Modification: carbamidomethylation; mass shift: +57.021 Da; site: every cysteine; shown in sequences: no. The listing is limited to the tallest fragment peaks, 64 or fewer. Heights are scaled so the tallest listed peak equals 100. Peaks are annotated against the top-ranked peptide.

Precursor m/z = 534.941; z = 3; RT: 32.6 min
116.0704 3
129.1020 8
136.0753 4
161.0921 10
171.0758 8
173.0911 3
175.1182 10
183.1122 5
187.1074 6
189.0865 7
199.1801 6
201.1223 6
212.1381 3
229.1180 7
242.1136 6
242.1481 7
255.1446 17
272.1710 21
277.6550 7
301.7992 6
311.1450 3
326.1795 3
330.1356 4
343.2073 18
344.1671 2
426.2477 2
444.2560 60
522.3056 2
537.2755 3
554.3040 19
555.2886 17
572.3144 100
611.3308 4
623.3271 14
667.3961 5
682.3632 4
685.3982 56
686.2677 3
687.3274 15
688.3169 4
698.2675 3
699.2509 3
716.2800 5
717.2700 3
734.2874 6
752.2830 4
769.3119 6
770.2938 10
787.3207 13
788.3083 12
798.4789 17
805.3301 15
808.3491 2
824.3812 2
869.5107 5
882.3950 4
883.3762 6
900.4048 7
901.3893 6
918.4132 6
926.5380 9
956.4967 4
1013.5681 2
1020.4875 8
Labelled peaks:
a2: 161.0921
b2-H2O: 171.0758
internal-AT: 173.0911
y1: 175.1182
b2: 189.0865
b3-H2O: 242.1136
internal-IQ: 242.1481
y2-NH3: 255.1446
y2: 272.1710
y5-H2O²⁺: 277.6550
y3-NH3: 326.1795
y3: 343.2073
y4-H2O: 426.2477
y4: 444.2560
y5-H2O: 554.3040
y5-NH3: 555.2886
y5: 572.3144
y6: 685.3982
b8-H2O: 716.2800
b8-NH3: 717.2700
b8: 734.2874
b9-H2O: 787.3207
b9-NH3: 788.3083
y7: 798.4789
b9: 805.3301
y8: 869.5107
b10-H2O: 900.4048
b10-NH3: 901.3893
b10: 918.4132
y9: 926.5380
y10: 1013.5681
Match: TSATDNSGALIQTAPR (confident, 99%)
Modified residues: none
Formula: C65H111N21O26
Calculated monoisotopic mass: 1601.8009 Da
Explained intensity: 74%
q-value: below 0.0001
From protein: Uncharacterized protein (SMACR_07649, A0A8S8ZT73)
Location: 33-48
Order not fixed by the main ion series: T1-S2, A3-N6

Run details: Biological source: Sordaria macrospora. Experimental condition: strain: R19027 (wild type); genotype: wild type; genome: PRJNA391581; material: mycelium; time: 7 days; medium: BMM liquid medium; method: trypsin digestion, pH 8. Proteins were subjected to digestion with trypsin.